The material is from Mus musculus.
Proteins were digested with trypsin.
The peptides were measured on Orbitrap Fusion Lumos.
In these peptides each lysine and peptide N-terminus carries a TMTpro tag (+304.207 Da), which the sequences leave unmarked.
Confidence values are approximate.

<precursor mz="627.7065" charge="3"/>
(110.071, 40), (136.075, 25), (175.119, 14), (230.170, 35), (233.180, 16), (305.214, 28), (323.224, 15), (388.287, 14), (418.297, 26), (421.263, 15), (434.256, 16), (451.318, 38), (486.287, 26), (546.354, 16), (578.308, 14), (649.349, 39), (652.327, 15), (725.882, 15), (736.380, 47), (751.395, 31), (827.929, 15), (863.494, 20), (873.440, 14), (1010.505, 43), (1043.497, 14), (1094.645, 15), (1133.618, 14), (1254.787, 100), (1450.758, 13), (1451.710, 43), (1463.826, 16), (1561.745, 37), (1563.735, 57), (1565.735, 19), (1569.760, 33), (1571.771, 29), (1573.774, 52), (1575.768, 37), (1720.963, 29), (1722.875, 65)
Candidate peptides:
1. LQQLEEQTKR, high, 90%
Formula: C69[13C]14H143N19[15N]4O25
Bonds covered: 3 of 9
Taxon: Mus musculus
Measured neutral mass: 1880.098 Da
Labelled peaks:
- 175.119: y1
- 1463.826: y9
- 418.297: b1
- 546.354: b2
- 305.214: whole tag